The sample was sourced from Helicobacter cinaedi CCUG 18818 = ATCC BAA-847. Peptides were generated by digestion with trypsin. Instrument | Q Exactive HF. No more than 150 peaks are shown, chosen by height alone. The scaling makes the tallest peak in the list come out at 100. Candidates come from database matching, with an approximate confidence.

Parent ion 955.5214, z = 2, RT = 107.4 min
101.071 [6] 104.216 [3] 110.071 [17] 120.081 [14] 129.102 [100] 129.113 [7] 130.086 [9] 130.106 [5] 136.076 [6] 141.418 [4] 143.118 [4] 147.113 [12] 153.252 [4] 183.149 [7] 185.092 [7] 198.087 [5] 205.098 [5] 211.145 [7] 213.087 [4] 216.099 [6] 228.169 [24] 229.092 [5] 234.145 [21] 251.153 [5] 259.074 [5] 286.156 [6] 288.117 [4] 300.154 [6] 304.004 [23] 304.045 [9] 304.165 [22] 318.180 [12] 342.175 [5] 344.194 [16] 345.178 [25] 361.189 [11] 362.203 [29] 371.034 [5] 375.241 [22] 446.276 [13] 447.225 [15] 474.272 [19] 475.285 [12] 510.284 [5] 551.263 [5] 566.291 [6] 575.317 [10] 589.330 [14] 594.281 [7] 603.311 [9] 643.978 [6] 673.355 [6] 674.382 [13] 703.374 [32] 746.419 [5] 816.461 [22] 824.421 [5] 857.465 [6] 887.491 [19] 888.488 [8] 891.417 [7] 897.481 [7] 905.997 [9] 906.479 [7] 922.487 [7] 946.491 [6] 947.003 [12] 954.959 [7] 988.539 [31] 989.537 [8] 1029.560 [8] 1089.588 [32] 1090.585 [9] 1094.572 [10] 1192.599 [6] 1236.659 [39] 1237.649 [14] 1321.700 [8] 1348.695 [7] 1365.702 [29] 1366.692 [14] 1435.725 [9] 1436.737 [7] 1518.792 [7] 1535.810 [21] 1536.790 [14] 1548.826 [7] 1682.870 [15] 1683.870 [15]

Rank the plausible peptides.
VKFGLEFTTALNNIQSK
Confidence: 0.99

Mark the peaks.
y1-H2O	129.102
y11	1236.659
y10	1089.588
y6	703.374
y9	988.539
y3	362.203
y12	1365.702
y3-NH3	345.178
b2	228.169
b3	375.241
y7	816.461
y2	234.145
y14	1535.810
y8	887.491
y3-H2O	344.194
y15 13C	1683.870
int(FGLE)	447.225
y15	1682.870
y5	589.330
immonium F	120.081
b6	674.382
int(KFGL)	446.276
y1	147.113
precursor-NH3 2+	947.003
y4	475.285
int(FGL)	318.180
b10	1094.572
y10 13C	1090.585
y16 2+	905.997
y1-NH3	130.086
y9 13C	989.537
y8 13C	888.488
b12	1321.700
b14	1548.826
y12-NH3	1348.695
y16-NH3 2+	897.481
b8	922.487
b2-NH3	211.145
y14-NH3	1518.792
immonium Q	101.071
int(QS)	216.099
int(GLE)	300.154
int(NN)	229.092
y1-H2O 13C	130.106
int(FG)	205.098
int(QS-H2O)	198.087
int(LNN)	342.175

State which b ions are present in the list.
b2, b3, b6, b8, b10, b12 and b14.